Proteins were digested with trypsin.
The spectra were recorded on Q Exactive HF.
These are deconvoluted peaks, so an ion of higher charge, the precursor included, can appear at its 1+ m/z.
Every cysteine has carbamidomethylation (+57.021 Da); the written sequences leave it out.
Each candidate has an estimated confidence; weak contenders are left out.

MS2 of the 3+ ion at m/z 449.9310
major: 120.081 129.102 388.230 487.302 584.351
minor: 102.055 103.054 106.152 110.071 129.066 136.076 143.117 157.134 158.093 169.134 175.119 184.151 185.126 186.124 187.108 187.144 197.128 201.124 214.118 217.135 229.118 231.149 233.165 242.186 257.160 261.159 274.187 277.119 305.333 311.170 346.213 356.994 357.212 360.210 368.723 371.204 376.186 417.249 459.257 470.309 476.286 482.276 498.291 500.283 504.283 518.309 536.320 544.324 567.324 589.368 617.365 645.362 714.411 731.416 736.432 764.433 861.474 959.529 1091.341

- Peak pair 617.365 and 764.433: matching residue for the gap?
  The difference is 147.068, which corresponds to phenylalanine (F), residue mass 147.068.

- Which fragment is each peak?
  - imm. F, 120.081
- y5, 584.351
- y3, 388.230
- y4, 487.302
- a2, 233.165
- b5, 617.365
- y1, 175.119
- int. PV-CO, 169.134
- b6, 764.433
- y3-NH3, 371.204
- int. KVEF, 504.283
- int. VE, 229.118
- int. VN, 214.118
- b3-H2O^2, 186.124
- y2, 274.187
- int. PV, 197.128
- int. PVN, 311.170
- b4-H2O, 470.309
- b2, 261.159
- int. VEF, 376.186
- y5-NH3, 567.324
- y2-NH3, 257.160
- int. KVE, 357.212
- int. LK, 242.186
- imm. E, 102.055
- y6, 731.416
- a5, 589.368
- y8, 959.529
- int. EF, 277.119
- int. VE-CO, 201.124
- y1-NH3, 158.093

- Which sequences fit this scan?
  FLKVEFPVNVR
Certainty: 99%

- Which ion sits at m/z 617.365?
  For m/z 617.365, the assignment is b5: the first 5 residues (FLKVE), charge 1+.

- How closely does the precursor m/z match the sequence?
  Error +0.1 ppm vs. calculated m/z 449.9310.

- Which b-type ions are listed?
  b2, b5 and b6.

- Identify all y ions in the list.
  y1, y2, y3, y4, y5, y6 and y8.